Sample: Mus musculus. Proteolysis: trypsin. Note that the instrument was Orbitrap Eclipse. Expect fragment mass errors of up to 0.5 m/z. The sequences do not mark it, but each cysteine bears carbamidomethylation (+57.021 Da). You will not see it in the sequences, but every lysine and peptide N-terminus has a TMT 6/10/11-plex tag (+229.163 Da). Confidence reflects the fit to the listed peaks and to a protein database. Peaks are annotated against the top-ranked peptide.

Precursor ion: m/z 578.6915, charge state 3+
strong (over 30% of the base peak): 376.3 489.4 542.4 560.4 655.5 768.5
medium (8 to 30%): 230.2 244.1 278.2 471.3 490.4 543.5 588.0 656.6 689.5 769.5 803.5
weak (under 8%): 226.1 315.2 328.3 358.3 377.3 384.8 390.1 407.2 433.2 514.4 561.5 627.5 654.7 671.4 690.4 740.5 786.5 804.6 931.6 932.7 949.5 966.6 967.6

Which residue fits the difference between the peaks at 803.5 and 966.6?
Gap: 163.1 | Match: tyrosine (Y) | Residue mass: 163.1

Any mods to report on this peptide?
No modification to report.

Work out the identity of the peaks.
376.3 y1 +K, 489.4 y2 +L, 560.4 y3 +A, 689.5 y4 +E, 803.5 y5 +N, 966.6 y6 +Y, 471.3 b3 +GAL, 542.4 b4 +A, 655.5 b5 +L, 768.5 b6 +I, 384.8 b6^2, 931.6 b7 +Y, 786.5 y5-NH3, 627.5 a5, 588.0 b9^2 or y8-H2O^2, 377.3 y1 iso1, 490.4 y2 iso1, 543.5 b4 iso1, 561.5 y3 iso1, 656.6 b5 iso1, 690.4 y4 iso1, 769.5 b6 iso1, 804.6 y5 iso1, 932.7 b7 iso1, 967.6 y6 iso1

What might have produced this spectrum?
GALALIYNEALK (confidence 99%)